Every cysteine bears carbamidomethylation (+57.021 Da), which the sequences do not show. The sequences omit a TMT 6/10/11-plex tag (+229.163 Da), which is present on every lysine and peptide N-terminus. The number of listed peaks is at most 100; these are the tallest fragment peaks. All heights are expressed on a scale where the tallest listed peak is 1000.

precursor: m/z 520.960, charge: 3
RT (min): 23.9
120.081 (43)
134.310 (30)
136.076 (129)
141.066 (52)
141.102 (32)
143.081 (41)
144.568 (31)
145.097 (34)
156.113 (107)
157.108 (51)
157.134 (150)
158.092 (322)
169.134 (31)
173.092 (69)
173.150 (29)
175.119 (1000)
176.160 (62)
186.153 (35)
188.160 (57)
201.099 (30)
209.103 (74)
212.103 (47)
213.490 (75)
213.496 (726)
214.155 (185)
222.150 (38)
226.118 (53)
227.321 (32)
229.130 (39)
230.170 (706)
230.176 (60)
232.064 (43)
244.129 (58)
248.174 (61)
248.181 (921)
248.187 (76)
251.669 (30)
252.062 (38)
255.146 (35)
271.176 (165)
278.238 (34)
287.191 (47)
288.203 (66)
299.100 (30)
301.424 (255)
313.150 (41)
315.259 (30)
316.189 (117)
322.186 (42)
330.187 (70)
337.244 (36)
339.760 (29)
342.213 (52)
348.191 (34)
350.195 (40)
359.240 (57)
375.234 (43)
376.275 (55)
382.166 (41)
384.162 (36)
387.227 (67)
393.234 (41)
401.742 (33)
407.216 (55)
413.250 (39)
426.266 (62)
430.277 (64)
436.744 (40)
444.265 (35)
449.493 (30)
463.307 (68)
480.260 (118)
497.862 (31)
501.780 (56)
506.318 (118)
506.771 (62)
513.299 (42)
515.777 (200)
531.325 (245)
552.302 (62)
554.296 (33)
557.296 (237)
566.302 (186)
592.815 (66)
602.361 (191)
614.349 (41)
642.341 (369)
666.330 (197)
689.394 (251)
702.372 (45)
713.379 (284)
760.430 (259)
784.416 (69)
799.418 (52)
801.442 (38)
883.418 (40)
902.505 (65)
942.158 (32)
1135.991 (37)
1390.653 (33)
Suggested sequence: GRSEAAASATAALR
Assignment confidence: 99%
Mods: only the fixed ones
Chemical formula: C61[13C]4H114N21[15N]O22
Fragment annotation:
- y1 +R, 175.119
- y2 +L, 288.203
- y3 +A, 359.240
- y4 +A, 430.277
- y5 +T, 531.325
- y6 +A, 602.361
- y7 +S, 689.394
- y8 +A, 760.430
- y10 +AA, 902.505
- b1 +G, 287.191
- b2²⁺ +R, 222.150
- b4²⁺ +SE, 330.187
- b6 +AA, 801.442
- b7²⁺ +A, 436.744
- b8²⁺ +S, 480.260
- b9²⁺ +A, 515.777
- b10²⁺ +T, 566.302
- y1-H2O, 157.108
- y1-NH3, 158.092
- y2-NH3, 271.176
- y3-NH3, 342.213
- y4-NH3, 413.250
- b2-NH3, 426.266
- b3-NH3, 513.299
- b4-NH3, 642.341
- b5-NH3, 713.379
- b6-NH3, 784.416
- b9-H2O²⁺, 506.771
- b10-H2O²⁺, 557.296
- b11-H2O²⁺, 592.815
- int. AA, 143.081
- int. AT-CO, 145.097
- int. AT, 173.092
- int. ATA-H2O, 226.118
- int. ATA, 244.129
- intact tag, 230.170

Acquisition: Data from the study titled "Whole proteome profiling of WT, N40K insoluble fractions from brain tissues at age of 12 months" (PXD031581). The sample was obtained from Mus musculus. Conditions of this sample: run type: fraction series; material: hippocampus; time: 12 months of age; extract: RIPA-insoluble fraction (8 M urea, 2% SDS); tmt mix: wild type and N40K transgenic; fraction: 29. Digestion was done with trypsin. Acquired on Q Exactive HF with HCD.